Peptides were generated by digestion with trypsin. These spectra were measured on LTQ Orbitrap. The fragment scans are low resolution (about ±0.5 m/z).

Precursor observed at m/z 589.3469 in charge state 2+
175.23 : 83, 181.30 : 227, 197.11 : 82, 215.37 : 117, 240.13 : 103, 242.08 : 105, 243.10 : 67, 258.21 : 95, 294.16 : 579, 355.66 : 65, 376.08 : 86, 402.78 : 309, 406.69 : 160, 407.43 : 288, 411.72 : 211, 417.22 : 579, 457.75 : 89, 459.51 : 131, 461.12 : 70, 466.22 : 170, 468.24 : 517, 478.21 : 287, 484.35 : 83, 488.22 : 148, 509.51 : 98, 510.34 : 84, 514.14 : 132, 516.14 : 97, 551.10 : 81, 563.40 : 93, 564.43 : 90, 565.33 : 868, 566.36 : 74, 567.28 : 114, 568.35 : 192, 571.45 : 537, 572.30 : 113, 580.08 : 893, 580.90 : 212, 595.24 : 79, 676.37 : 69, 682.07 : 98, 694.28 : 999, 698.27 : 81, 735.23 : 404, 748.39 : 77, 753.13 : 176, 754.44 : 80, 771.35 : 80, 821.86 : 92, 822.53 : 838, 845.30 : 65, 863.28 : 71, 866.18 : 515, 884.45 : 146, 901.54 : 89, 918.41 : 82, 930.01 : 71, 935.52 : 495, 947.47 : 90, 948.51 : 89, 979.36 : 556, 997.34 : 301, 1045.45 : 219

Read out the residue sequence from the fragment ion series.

The precursor at m/z 589.3469 with charge 2+ has a neutral mass of 1176.679 Da.

For the y series, read from the C-terminus and start from water plus a proton (19.018):
y? 181.30: +162.28 = a stretch of undetermined residues
y? 294.16: +112.86 = L/I
y? 407.43: +113.27 = L/I
y? 478.21: +70.78 = A
y? 565.33: +87.12 = S
y? 694.28: +128.95 = E
y? 822.53: +128.25 = K/Q
y? 935.52: +112.99 = L/I
Taking the last y ion from MH+ leaves 242.17 = perhaps E + L/I, or K/Q + N (order unknown)

b ladder as read from the N-terminus, with a proton (1.007) as the base:
b? 484.35: +483.34 = a stretch of undetermined residues
b? 771.35: +287.00 = perhaps M + R, or T + W (order unknown)
b? 884.45: +113.10 = L/I
b? 997.34: +112.89 = L/I
Remaining mass between the last b ion and MH+ - H2O: 162.34 = a stretch of undetermined residues

Putting the steps together: {242.17}L(K/Q)ESALL{162.28}. This is not a full sequence. Read L as L or I.

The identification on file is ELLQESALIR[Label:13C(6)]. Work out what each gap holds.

242.17 Da is EL, whose residues add up to 242.127.
162.28 Da is R[Label:13C(6)], whose residues add up to 162.121.
Whole peptide: calculated 1176.681 Da, measured 1176.679.

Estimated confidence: 99%
Ions assigned: 181.30 (y1) | 294.16 (y2) | 407.43 (y3) | 478.21 (y4) | 565.33 (y5) | 694.28 (y6) | 822.53 (y7) | 411.72 (y7++) | 935.52 (y8) | 468.24 (y8++) | 484.35 (b4) | 771.35 (b7) | 884.45 (b8) | 997.34 (b9) | 461.12 (y4-NH3) | 676.37 (y6-H2O) | 918.41 (y8-NH3) | 466.22 (b4-H2O) | 595.24 (b5-H2O) | 580.08 (prec-H2O++) | 566.36 (y5 isotope)